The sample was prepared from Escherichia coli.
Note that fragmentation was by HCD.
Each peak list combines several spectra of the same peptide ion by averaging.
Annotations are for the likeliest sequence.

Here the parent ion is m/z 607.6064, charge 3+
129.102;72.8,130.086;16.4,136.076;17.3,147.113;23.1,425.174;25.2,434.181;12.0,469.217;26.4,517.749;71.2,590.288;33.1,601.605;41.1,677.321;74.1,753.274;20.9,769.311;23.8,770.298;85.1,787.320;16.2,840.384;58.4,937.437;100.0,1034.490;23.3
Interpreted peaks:
ion	m/z
y1 +K	147.113
y6	590.288
y7 +S	677.321
y8 +Y	840.384
y9 +P	937.437
y9²⁺	469.217
y10 +P	1034.490
y10²⁺	517.749
b7	787.320
y1-H2O	129.102
y1-NH3	130.086
b7-H2O	769.311
b7-NH3	770.298
b8-NH3²⁺	434.181
parent-H2O³⁺	601.605
Imm-Y	136.076
Peptide: QDGEKDNPPYSGNSGQK
Estimated confidence: 90%
Modified residues: none
Chemical formula: C74H113N23O31
Share of listed intensity explained: 94%
Bonds covered: 6 of 16